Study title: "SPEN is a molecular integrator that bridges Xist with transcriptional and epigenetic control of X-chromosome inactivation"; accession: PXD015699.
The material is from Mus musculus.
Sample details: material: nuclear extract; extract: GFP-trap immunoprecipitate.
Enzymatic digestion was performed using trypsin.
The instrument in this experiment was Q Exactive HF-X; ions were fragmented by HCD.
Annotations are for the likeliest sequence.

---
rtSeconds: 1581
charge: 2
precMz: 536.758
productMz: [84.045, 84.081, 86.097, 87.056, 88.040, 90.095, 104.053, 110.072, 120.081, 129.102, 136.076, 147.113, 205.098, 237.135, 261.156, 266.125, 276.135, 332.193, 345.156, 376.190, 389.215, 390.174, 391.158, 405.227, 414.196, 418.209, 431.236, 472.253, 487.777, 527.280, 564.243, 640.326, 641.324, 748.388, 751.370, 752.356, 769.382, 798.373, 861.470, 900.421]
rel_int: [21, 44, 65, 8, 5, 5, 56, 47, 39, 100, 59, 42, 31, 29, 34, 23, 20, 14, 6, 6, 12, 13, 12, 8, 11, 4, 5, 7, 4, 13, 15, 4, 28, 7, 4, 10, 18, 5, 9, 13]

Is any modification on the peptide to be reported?
Yes. Reportable: a heavy SILAC label on R9.

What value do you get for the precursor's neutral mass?
Neutral mass = 2 × (m/z − 1.00728) = 1071.501 Da.

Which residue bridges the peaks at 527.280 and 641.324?
The spacing of 114.044 matches asparagine (N), whose residue mass is 114.043.

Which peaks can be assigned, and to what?
y3 +NDR(+10.01): 414.196
y4 +L: 527.280
y5 +N: 641.324
y6 +Q: 769.382
y7 +M: 900.421
y6-H2O: 751.370
y6-NH3: 752.356
y6-H2O^2+: 376.190
a3: 276.135
immonium Q-NH3: 84.045
immonium L/I: 86.097
immonium N: 87.056
immonium D: 88.040
immonium M: 104.053

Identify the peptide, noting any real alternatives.
ATMQNLNDR(+10.01), near certain, 99%

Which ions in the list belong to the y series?
y3, y4, y5, y6 and y7.

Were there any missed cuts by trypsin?
No, none.

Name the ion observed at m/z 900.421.
m/z: 900.421 | Ion: y7 | Description: the last 7 residues (MQNLNDR), charge 1+